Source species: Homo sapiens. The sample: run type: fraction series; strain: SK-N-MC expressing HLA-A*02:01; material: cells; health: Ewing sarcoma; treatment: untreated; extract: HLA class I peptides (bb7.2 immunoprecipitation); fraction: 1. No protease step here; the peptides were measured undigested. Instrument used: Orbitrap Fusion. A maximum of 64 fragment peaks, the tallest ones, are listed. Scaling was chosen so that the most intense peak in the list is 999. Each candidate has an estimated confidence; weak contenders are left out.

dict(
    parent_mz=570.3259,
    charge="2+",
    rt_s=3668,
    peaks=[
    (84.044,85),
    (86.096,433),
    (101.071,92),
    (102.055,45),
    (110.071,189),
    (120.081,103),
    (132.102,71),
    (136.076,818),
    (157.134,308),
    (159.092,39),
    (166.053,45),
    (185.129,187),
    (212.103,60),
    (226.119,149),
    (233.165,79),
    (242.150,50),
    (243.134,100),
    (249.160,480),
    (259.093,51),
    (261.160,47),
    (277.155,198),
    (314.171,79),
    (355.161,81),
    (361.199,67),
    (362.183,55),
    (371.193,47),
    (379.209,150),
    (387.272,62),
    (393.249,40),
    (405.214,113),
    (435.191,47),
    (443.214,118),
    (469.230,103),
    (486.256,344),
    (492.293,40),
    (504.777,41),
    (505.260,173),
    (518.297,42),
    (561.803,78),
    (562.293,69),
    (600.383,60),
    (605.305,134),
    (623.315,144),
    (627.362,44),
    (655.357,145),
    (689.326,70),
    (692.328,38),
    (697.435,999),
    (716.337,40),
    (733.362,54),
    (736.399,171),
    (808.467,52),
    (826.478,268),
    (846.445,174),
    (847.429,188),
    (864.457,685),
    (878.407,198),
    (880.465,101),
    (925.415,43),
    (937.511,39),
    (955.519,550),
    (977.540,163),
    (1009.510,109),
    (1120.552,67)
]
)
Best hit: ALEEPNVRVL (secure, 99%)
Modifications: none | Formula: C50H86N14O16 | Theoretical neutral mass: 1138.6346 Da | Precursor error: +2.3 ppm | Bonds covered: 6 of 9
Interpreted peaks:
y1	132.102
y3	387.272
y5	600.383
y6	697.435
y7	826.478
y8	955.519
b2	185.129
b3	314.171
b4	443.214
b9^2	504.777
y7-H2O	808.467
y8-H2O	937.511
a2	157.134
LEEP internal	469.230
imm(E-H2O)	84.044
imm(L/I)	86.096
imm(E)	102.055
Likely interfering peptide: YLQIHPQEL (2+), giving b2 277.155, b3 405.214, y4 486.256, b4 518.297, y5 623.315, b5 655.357, y6 736.399, y7 864.457, b7 880.465, y8 977.540, b8 1009.510